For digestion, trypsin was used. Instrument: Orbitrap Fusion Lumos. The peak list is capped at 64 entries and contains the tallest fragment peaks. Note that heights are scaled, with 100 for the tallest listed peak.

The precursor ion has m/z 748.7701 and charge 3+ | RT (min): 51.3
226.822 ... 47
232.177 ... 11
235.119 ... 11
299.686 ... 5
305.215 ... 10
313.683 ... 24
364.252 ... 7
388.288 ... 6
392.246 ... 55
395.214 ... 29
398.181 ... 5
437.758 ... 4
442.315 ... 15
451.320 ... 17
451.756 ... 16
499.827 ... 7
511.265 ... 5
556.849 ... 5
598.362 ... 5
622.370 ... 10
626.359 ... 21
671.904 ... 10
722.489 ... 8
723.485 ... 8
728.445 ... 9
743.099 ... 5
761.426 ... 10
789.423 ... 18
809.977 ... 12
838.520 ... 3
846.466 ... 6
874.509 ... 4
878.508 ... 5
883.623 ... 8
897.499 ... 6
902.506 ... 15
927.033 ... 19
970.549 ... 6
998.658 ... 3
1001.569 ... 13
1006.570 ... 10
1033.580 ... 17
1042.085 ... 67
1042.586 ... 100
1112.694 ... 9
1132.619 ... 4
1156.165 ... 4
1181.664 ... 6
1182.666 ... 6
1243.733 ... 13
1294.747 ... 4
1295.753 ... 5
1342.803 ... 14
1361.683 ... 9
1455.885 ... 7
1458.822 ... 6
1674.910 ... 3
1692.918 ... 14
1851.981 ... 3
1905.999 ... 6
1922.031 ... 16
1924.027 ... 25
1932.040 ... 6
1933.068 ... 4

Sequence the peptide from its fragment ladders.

Charge 3+ and m/z 748.7701 put the neutral mass of the precursor at 2243.288 Da.

y fragments, read from the C-terminus, starting with one water and one proton (19.018):
y1 451.320: +432.302 = K(+304.21)
y2 883.623: +432.303 = K(+304.21)
y3 998.658: +115.035 = D
y4 1112.694: +114.036 = N
y5 1243.733: +131.039 = M
y6 1342.803: +99.070 = V
y7 1455.885: +113.082 = L/I
Gap from the last y ion to MH+: 788.41 = an open gap

b ions in order from the N-terminus, measured from a proton (1.007):
b1 392.246: +391.239 = S with the terminal +304.21
b3 626.359: +234.113 = possibly A + Y, or F + S, or H + P
b4 789.423: +163.064 = Y
b5 902.506: +113.083 = L/I
b6 1001.569: +99.063 = V
b7 1132.619: +131.050 = M
b9 1361.683: +229.064 = possibly D + N
Last b -> MH+ - H2O (whole peptide): 864.60 = possibly K(+304.21) + K(+304.21)

The steps fix (tmtpro)-S<234.113>YLVMNDK(tmtpro)K(tmtpro), where a mass stands for residues that they leave open. I and L are not distinguished.

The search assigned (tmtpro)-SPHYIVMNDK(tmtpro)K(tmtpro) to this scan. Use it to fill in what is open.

PH weighs 234.112, for the gap of 234.113.
The peptide's calculated mass is 2243.292 Da.

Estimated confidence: very high
Fragment annotation:
b1+	392.246
b4++	395.214
b3++	313.683
b3+	626.359
y10++	927.033
b4+	789.423
y1+	451.320
b5++	451.756
y2++	442.315
b5+	902.506
y6+	1342.803
b6+	1001.569
y5+	1243.733
y8++	809.977
internal PH	235.119
intact tag	305.215
y5++	622.370
a4+	761.426
y6++	671.904
b9+	1361.683
y7++	728.445
y4+	1112.694
y2+	883.623
y7+	1455.885
y3++	499.827
a1+	364.252
b10++	897.499
y9++	878.508
internal PHY	398.181
y4++	556.849
internal PHYI	511.265
precursor-NH3+++	743.099
a3+	598.362
b7+	1132.619
a5+	874.509
y3+	998.658